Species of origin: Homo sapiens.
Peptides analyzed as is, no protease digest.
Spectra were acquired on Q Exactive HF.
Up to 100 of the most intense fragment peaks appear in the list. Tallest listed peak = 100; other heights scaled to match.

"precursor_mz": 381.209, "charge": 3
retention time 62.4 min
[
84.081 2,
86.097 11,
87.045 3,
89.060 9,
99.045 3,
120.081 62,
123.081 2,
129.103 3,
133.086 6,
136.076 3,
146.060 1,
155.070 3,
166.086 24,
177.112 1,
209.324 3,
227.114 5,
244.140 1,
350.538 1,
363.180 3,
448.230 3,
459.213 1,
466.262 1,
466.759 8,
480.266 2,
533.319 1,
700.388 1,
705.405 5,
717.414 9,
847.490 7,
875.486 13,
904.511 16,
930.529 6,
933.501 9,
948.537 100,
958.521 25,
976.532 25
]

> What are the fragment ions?
86.097  L/I immonium
120.081  F immonium
166.086  y1
227.114  b2-17
244.140  b2
448.230  b4
700.388  b6-17
717.414  b6
847.490  a8
875.486  b8
948.537  a9
958.521  b9-18
976.532  b9

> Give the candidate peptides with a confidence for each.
{"SRFGIRTGTF": "confident"}

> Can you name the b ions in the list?
b2, b4, b6, b8 and b9.

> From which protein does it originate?
E3 ubiquitin-protein ligase RNF103 (RNF103, O00237), residues 145 to 154.

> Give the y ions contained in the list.
y1.

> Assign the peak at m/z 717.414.
Peak at m/z 717.414, assigned b6: the first 6 residues (SRFGIR), charge 1+.